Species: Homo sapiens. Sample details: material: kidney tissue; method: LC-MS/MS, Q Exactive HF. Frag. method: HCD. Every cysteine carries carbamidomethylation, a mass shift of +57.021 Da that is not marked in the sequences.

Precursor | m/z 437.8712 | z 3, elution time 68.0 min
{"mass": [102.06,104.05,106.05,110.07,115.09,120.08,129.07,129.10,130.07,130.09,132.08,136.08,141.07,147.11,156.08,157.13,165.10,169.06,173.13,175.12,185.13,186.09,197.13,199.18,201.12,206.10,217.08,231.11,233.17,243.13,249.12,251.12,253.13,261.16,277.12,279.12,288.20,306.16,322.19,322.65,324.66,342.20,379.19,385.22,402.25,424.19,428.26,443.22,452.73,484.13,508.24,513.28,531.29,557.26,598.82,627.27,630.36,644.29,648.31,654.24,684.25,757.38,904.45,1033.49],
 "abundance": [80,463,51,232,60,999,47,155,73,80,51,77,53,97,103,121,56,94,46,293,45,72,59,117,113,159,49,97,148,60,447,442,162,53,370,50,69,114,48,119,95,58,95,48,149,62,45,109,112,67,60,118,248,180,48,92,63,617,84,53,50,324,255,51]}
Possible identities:
- MFEFLSNHMR: 0.99
Modified residues: none; Chemical formula: C58H86N16O15S2; Bond coverage: 8 of 9; Species: Homo sapiens; Precursor neutral mass: 1310.592 Da; Residues whose order the peaks leave open: M1-F2
Labelled peaks:
| m/z | ion |
|---|---|
| 175.12 | y1 |
| 306.16 | y2 |
| 443.22 | y3 |
| 557.26 | y4 |
| 644.29 | y5 |
| 322.65 | y5²⁺ |
| 757.38 | y6 |
| 379.19 | y6²⁺ |
| 904.45 | y7 |
| 452.73 | y7²⁺ |
| 1033.49 | y8 |
| 279.12 | b2 |
| 627.27 | y5-NH3 |
| 508.24 | y8-H2O²⁺ |
| 251.12 | a2 |
| 173.13 | int(LS-CO) |
| 201.12 | int(LS) |
| 233.17 | int(FL-CO) |
| 249.12 | int(FE-CO) |
| 261.16 | int(FL) |
| 277.12 | int(FE) |
| 424.19 | int(FEF) |
| 102.06 | immonium E |
| 104.05 | immonium M |
| 110.07 | immonium H |
| 120.08 | immonium F |